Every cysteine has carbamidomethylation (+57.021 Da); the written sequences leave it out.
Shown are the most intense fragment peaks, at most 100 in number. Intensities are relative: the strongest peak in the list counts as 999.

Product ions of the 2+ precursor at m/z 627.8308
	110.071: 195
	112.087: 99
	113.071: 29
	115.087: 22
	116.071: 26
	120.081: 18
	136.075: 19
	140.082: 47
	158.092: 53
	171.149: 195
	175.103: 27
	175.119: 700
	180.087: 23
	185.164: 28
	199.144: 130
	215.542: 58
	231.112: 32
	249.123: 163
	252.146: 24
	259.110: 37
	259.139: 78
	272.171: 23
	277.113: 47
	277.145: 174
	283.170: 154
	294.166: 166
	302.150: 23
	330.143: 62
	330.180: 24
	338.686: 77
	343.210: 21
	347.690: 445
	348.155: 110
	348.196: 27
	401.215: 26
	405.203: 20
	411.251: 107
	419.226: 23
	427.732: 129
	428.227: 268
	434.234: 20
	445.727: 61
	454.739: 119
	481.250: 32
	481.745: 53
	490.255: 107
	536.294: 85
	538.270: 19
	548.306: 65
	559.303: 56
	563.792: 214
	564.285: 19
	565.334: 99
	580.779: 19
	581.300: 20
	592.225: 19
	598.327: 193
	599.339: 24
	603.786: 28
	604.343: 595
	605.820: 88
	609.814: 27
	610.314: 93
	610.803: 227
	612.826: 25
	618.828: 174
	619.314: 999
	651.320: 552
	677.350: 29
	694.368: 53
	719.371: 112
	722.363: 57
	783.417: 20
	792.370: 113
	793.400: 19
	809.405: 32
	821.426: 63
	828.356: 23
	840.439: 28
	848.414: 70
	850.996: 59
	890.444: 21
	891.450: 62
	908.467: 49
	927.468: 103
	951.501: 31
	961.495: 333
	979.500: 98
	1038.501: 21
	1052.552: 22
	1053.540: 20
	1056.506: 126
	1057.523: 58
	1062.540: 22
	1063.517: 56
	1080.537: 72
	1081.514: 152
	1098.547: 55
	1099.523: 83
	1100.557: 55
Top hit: HRLEDAVSATR, probability 99%
Modified residues: none; Calculated monoisotopic mass: 1253.6476 Da; Mass error: -0.5 ppm; Share of listed intensity explained: 54%; Bonds covered: 10 of 10; Protein: Chaperonin GroEL 1 (groEL1, Q0RRL9); Location: 392-402; Taxon: Frankia alni
Fragment matches:
110.07 → H immonium
112.09 → R-NH3 immonium
158.09 → y_1-NH3
175.12 → y_1
259.14 → y_2-NH3
277.15 → b_2-NH3
294.17 → b_2
330.18 → y_3-NH3
434.23 → y_4
445.73 → b_8-H2O++
454.74 → b_8++
481.25 → y_9++
481.75 → b_9-NH3++
490.26 → b_9++
536.29 → b_4
559.30 → y_10++
604.34 → y_6
618.83 → parent-H2O++
619.31 → parent-NH3++
651.32 → b_5
694.37 → a_6
719.37 → y_7
722.36 → b_6
821.43 → b_7
848.41 → y_8
890.44 → b_8-H2O
908.47 → b_8
951.50 → a_9
961.50 → y_9
979.50 → b_9
1052.55 → a_10
1062.54 → b_10-H2O
1063.52 → b_10-NH3
1080.54 → b_10
1100.56 → y_10-NH3
Probable co-eluting peptide: EFAVDEHPRR (2+, m/z 628.31): b_3 348.16, y_4 565.33, y_6 809.41, b_7 828.36, b_9 1081.51

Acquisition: Origin (species): Frankia alni ACN14a. Experimental condition: strain: ACN14a. Proteolytic enzyme: trypsin. Measurements were performed with Q Exactive as the instrument.